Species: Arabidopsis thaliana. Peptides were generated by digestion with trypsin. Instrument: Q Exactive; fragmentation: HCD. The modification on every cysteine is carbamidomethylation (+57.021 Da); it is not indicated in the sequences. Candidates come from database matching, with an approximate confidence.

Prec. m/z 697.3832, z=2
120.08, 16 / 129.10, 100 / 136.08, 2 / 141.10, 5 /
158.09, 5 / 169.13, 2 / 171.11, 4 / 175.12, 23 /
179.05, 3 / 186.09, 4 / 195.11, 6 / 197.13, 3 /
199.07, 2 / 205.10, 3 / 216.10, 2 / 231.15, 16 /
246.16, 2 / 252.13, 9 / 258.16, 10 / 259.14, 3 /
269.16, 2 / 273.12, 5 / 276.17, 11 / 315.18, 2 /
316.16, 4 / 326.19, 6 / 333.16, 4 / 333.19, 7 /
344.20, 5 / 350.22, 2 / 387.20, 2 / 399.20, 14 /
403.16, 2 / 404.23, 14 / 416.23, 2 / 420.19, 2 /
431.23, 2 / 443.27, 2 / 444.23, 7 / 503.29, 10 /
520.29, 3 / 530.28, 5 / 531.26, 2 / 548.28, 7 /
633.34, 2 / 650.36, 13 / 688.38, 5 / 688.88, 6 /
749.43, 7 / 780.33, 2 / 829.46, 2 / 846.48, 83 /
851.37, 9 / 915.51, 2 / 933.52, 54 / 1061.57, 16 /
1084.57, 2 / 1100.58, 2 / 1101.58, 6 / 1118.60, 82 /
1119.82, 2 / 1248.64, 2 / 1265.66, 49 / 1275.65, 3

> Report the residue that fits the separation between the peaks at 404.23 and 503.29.
They sit 99.06 apart, and that matches valine (V) (residue mass 99.07).

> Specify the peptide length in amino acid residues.
Residue count: 13.

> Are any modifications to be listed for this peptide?
No, none to report.

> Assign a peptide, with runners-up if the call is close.
KFGQSPVFVASAR [firm, 99%]

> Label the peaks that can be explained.
120.08 is imm. F | 158.09 is y1-NH3+ | 169.13 is internal PV-CO | 171.11 is internal VA | 175.12 is y1+ | 186.09 is internal GQ | 197.13 is internal PV | 205.10 is internal FG | 216.10 is internal QS | 246.16 is y2+ | 258.16 is b2-H2O+ | 259.14 is b2-NH3+ | 273.12 is internal GQS | 276.17 is b2+ | 315.18 is b3-H2O+ | 316.16 is b3-NH3+ | 333.16 is internal FGQ | 333.19 is b3+ | 344.20 is internal PVF | 387.20 is y4-NH3+ | 404.23 is y4+ | 420.19 is internal FGQS | 431.23 is internal SPVF | 443.27 is internal PVFV | 444.23 is b4-NH3+ | 503.29 is y5+ | 520.29 is a5+ | 531.26 is b5-NH3+ | 548.28 is b5+ | 633.34 is y12++ | 650.36 is y6+ | 688.38 is precursor-H2O++ | 688.88 is precursor-NH3++ | 749.43 is y7+ | 829.46 is y8-NH3+ | 846.48 is y8+ | 915.51 is y9-H2O+ | 933.52 is y9+ | 1061.57 is b10+ | 1100.58 is y11-H2O+ | 1101.58 is y11-NH3+ | 1118.60 is y11+ | 1248.64 is y12-NH3+ | 1265.66 is y12+

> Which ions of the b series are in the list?
b2, b3, b5 and b10.